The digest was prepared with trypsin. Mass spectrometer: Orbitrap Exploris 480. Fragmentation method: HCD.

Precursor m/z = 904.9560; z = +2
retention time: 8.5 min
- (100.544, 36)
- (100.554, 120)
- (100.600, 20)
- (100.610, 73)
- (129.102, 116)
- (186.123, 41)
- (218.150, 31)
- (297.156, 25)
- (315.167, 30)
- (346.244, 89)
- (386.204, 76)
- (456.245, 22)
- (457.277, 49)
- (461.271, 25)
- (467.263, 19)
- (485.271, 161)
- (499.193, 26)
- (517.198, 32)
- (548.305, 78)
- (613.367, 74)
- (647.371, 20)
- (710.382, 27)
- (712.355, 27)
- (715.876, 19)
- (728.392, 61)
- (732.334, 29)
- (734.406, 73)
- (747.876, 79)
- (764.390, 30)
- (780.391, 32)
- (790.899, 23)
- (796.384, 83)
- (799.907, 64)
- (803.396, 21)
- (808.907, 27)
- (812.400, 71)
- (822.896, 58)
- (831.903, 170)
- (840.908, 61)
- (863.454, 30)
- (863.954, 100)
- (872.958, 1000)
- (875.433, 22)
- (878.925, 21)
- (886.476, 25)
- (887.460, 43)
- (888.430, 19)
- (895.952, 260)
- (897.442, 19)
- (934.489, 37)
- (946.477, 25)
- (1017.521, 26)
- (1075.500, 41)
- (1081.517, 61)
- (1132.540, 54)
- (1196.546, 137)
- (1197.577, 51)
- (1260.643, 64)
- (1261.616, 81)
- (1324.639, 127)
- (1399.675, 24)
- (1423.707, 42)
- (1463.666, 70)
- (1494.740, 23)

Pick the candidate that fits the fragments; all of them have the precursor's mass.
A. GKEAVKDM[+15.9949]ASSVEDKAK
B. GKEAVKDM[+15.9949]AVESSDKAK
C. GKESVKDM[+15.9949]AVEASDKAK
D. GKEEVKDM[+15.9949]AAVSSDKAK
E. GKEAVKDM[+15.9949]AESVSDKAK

Choice E, GKEAVKDM[+15.9949]AESVSDKAK. b and y ion matches: 25 for A, 28 for B, 14 for C, 16 for D and 30 for E.

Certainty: very strong, 99%
Ions assigned: y1-H2O (129.102) | b2 (186.123) | y2 (218.150) | b3-H2O (297.156) | b3 (315.167) | y3 (346.244) | b4 (386.204) | a5 (457.277) | y4 (461.271) | b5-H2O (467.263) | b5 (485.271) | y5 (548.305) | b6 (613.367) | y6 (647.371) | b7-H2O (710.382) | y13++ (712.355) | y14-CH4SO++ (715.876) | b7 (728.392) | b14++ (732.334) | y7 (734.406) | y14++ (747.876) | b15++ (796.384) | y15-H2O++ (803.396) | y15++ (812.400) | b16-H2O++ (822.896) | b16++ (831.903) | y8 (863.454) | parent-CH4SO++ (872.958) | b8 (875.433) | parent-H2O++ (895.952) | y9 (934.489) | b9 (946.477) | y10-CH4SO (1017.521) | b10 (1075.500) | y10 (1081.517) | y11-CH4SO (1132.540) | y11 (1196.546) | y12-CH4SO (1260.643) | b12 (1261.616) | y12 (1324.639) | b14-CH4SO (1399.675) | y13 (1423.707) | b14 (1463.666) | y14 (1494.740)